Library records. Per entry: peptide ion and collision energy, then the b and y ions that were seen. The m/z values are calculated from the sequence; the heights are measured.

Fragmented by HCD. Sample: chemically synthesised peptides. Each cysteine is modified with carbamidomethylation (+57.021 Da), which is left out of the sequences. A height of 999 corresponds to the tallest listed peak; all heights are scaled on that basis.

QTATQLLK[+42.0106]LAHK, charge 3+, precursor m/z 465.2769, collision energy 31
147.113|180 <y1>;
230.114|240 <b2>;
284.172|280 <y2>;
301.151|70 <b3>;
319.703|90 <y5^2>;
355.209|290 <y3>;
376.245|150 <y6^2>;
432.787|140 <y7^2>;
468.293|430 <y4>;
496.816|100 <y8^2>;
530.257|80 <b5>;
547.340|270 <y9^2>;
582.859|100 <y10^2>;
624.359|60 <b11^2>;
638.398|999 <y5>;
751.482|659 <y6>;
756.425|30 <b7>;
864.567|390 <y7>;
992.625|100 <y8>

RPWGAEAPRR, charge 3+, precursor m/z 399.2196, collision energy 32
175.119|410 <y1>;
214.640|130 <y3^2>;
250.159|999 <y4^2>;
254.161|140 <b2>;
284.653|30 <b5^2>;
314.680|30 <y5^2>;
331.220|10 <y2>;
349.174|20 <b6^2>;
350.198|10 <y6^2>;
378.709|120 <y7^2>;
384.693|10 <b7^2>;
428.273|130 <y3>;
440.240|30 <b3>;
471.749|290 <y8^2>;
497.262|300 <b4>;
499.310|60 <y4>;
511.270|90 <b9^2>;
520.275|849 <y9^2>;
568.299|340 <b5>;
628.353|20 <y5>;
697.342|410 <b6>;
756.411|70 <y7>;
768.379|80 <b7>;
865.432|30 <b8>;
942.490|40 <y8>

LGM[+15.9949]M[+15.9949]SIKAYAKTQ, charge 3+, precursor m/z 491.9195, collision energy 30
147.076|210 <y1>;
171.113|140 <b2>;
248.124|290 <y2>;
305.663|20 <y5^2>;
318.148|40 <b3>;
341.182|20 <y6^2>;
376.219|110 <y3>;
405.229|130 <y7^2>;
432.720|40 <b8^2>;
447.256|170 <y4>;
461.771|30 <y8^2>;
465.184|20 <b4>;
505.287|40 <y9^2>;
549.770|10 <b10^2>;
552.216|60 <b5>;
578.805|160 <y10^2>;
610.320|170 <y5>;
652.323|200 <y11^2>;
664.341|40 <b12^2>;
665.300|30 <b6>;
680.834|999 <y12^2>;
809.452|110 <y7>;
864.432|20 <b8>;
1009.568|30 <y9>;
1098.532|10 <b10>

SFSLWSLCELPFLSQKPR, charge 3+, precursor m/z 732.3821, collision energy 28
175.119|30 <y1>;
235.108|290 <b2>;
272.172|130 <y2>;
308.182|10 <y5^2>;
322.140|280 <b3>;
400.267|40 <y3>;
435.224|50 <b4>;
486.785|160 <y8^2>;
528.325|20 <y4>;
543.327|60 <y9^2>;
607.848|50 <y10^2>;
615.357|110 <y5>;
621.303|70 <b5>;
687.864|310 <y11^2>;
708.335|20 <b6>;
728.441|50 <y6>;
744.406|300 <y12^2>;
787.922|939 <y13^2>;
875.510|20 <y7>;
880.961|999 <y14^2>;
937.503|160 <y15^2>;
972.562|589 <y8>;
981.019|460 <y16^2>;
1085.647|60 <y9>;
1214.689|40 <y10>;
1374.720|40 <y11>

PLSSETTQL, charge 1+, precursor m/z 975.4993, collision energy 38
132.102|20 <y1>;
211.144|999 <b2>;
260.160|80 <y2>;
298.176|799 <b3>;
361.208|30 <y3>;
385.208|190 <b4>;
514.251|210 <b5>;
615.298|70 <b6>;
716.346|30 <b7>

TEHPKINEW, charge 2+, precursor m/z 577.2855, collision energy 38
205.097|490 <y1>;
231.098|220 <b2>;
334.140|60 <y2>;
368.156|999 <b3>;
393.711|20 <y6^2>;
410.719|30 <b7^2>;
448.183|70 <y3>;
462.240|130 <y7^2>;
465.209|40 <b4>;
561.267|50 <y4>;
593.304|120 <b5>;
689.362|220 <y5>;
706.388|90 <b6>;
786.414|729 <y6>;
820.431|110 <b7>;
923.473|80 <y7>;
949.474|80 <b8>

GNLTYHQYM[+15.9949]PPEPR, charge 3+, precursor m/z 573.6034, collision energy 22
172.072|290 <b2>;
272.172|110 <y2>;
285.156|80 <b3>;
298.164|300 <y5^2>;
371.681|70 <y6^2>;
386.203|30 <b4>;
489.227|20 <b8^2>;
498.267|100 <y4>;
562.745|200 <b9^2>;
585.772|160 <y9^2>;
595.320|999 <y5>;
667.303|330 <y10^2>;
717.827|779 <y11^2>;
742.355|70 <y6>;
774.369|470 <y12^2>;
814.384|20 <b7>;
905.419|30 <y7>;
977.448|60 <b8>;
1124.483|90 <b9>